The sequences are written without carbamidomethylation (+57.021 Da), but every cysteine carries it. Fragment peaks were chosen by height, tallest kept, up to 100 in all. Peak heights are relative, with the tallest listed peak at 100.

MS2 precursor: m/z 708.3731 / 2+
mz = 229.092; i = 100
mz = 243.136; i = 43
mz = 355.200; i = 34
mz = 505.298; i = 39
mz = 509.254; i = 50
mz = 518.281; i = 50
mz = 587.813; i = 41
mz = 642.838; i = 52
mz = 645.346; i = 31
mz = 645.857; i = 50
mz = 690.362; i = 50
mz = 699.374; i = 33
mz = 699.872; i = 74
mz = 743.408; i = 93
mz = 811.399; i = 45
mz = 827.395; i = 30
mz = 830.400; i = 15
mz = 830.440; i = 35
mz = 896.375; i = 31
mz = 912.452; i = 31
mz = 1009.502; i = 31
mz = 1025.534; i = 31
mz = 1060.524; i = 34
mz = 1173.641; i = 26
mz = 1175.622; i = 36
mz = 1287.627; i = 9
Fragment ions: {"y7": 743.408, "prec-NH3++": 699.872, "b2": 243.136, "y5": 505.298, "y8": 830.440, "y10": 1060.524, "prec-H2O++": 699.374}
Best hit: EIITESHTISASK - 0.90
Chemical formula: C60H102N16O23
Backbone bonds with an ion: 5 of 12
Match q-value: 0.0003
Protein: Non-specific serine/threonine protein kinase (Fjoh_1760, A5FJ22)
Protein's organism: Flavobacterium johnsoniae

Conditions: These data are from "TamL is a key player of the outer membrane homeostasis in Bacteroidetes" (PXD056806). The sample is from Flavobacterium johnsoniae. The proteins were cleaved with trypsin. Instrument used: timsTOF Pro.